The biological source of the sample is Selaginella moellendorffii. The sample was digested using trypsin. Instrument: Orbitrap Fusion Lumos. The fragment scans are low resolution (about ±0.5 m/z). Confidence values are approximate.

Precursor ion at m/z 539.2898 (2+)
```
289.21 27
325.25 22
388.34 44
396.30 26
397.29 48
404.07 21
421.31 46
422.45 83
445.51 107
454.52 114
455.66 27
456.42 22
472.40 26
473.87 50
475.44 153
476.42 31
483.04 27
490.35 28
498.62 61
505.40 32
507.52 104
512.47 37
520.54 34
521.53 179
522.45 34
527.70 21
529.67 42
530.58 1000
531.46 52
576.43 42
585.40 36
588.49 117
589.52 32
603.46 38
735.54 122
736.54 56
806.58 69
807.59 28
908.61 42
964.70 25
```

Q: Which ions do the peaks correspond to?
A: y2 at 289.21 | b4-H2O at 325.25 | y3 at 388.34 | y8-H2O(2+) at 445.51 | y8(2+) at 454.52 | b5-H2O at 472.40 | y4 at 475.44 | y4 isotope at 476.42 | y9(2+) at 483.04 | b5 at 490.35 | precursor-H2O(2+) at 530.58 | b6-H2O at 585.40 | y5 at 588.49 | y5 isotope at 589.52 | b6 at 603.46 | y6 at 735.54 | y6 isotope at 736.54 | y7 at 806.58 | y7 isotope at 807.59 | y9 at 964.70

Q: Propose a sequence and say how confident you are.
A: LGTAM(+15.99)LSVNR, 99%

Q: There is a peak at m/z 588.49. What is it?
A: Ion: y5. m/z: 588.49. Corresponds to the last 5 residues (LSVNR), charge 1+.

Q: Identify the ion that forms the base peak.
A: It is precursor-H2O(2+) at m/z 530.58: the whole peptide after loss of water.